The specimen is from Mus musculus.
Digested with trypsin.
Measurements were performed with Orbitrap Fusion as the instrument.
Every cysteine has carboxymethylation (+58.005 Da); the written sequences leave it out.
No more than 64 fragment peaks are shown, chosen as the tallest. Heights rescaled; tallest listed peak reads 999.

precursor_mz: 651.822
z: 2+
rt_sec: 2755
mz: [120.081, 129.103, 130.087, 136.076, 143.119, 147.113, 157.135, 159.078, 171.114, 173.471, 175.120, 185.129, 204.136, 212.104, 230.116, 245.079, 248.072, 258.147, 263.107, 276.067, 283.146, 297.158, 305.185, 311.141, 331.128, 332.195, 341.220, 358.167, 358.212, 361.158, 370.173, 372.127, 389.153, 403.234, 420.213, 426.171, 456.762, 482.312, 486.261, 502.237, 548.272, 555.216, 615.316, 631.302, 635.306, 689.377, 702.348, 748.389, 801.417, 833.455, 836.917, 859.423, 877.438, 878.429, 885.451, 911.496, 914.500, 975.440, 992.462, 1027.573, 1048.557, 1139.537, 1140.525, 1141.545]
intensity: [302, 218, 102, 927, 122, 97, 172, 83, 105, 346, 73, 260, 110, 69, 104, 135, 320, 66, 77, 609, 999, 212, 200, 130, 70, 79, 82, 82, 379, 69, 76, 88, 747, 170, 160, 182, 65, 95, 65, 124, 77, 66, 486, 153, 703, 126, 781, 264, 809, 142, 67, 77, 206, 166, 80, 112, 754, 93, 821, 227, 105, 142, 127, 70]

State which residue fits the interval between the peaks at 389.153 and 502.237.
The spacing comes out at 113.084. That corresponds to leucine or isoleucine (L/I), residue mass 113.084.

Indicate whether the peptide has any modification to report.
No, there is none to report.

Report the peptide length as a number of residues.
The peptide is 13 residues long.

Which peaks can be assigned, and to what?
147.113: y1 +K, 332.195: y4 +GGA, 403.234: y5 +A, 615.316: y7 +PD, 702.348: y8 +S, 801.417: y9 +V, 914.500: y10 +I, 276.067: b2 +NC, 389.153: b3 +I, 502.237: b4 +I, 129.103: y1-H2O, 130.087: y1-NH3, 258.147: y3-NH3, 372.127: b3-NH3, 248.072: a2, 361.158: a3

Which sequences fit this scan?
{"NCIIVSPDAGGAK": "confident, 99%"}
Likely interfering peptide: YFDEISQDTGK, charge 2, m/z 651.80; its peaks: 204.136: y2, 305.185: y3, 311.141: b2, 420.213: y4, 426.171: b3, 548.272: y5, 555.216: b4, 635.306: y6, 748.389: y7, 877.438: y8, 992.462: y9, 1139.537: y10